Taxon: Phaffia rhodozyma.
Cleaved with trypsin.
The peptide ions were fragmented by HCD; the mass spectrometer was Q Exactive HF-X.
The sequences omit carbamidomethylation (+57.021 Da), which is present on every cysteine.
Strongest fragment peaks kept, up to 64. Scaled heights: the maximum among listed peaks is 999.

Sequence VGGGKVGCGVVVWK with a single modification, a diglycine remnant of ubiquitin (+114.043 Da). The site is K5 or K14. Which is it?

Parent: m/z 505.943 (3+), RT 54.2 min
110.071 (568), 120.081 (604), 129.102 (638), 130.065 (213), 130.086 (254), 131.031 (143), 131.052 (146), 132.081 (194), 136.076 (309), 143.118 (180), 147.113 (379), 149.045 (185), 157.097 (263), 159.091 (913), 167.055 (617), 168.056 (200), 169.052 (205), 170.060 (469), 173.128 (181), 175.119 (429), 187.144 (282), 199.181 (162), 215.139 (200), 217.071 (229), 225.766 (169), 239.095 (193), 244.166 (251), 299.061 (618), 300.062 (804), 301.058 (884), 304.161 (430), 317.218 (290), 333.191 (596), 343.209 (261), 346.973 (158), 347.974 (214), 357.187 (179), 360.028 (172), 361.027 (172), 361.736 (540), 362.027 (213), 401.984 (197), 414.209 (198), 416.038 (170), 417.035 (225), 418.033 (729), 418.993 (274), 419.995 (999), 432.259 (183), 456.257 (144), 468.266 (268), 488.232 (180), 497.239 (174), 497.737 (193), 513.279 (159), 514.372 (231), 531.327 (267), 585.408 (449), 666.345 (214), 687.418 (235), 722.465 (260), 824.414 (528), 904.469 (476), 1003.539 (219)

The modification is on K5: VGGGK[GG]VGCGVVVWK. K5 accounts for y1 at 147.113, y2 at 333.191 and y8 at 904.469, which K14 cannot do.

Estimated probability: 0.99
Interpreted peaks: 129.10 -> a2 | 130.09 -> y1-NH3 | 147.11 -> y1 | 157.10 -> b2 | 159.09 -> W immonium | 333.19 -> y2 | 357.19 -> internal GGK[GG] | 414.21 -> internal GGGK[GG] | 432.26 -> y3 | 456.26 -> internal GGK[GG]V | 513.28 -> b5 | 531.33 -> y4 | 687.42 -> y6 | 904.47 -> y8 | 1003.54 -> y9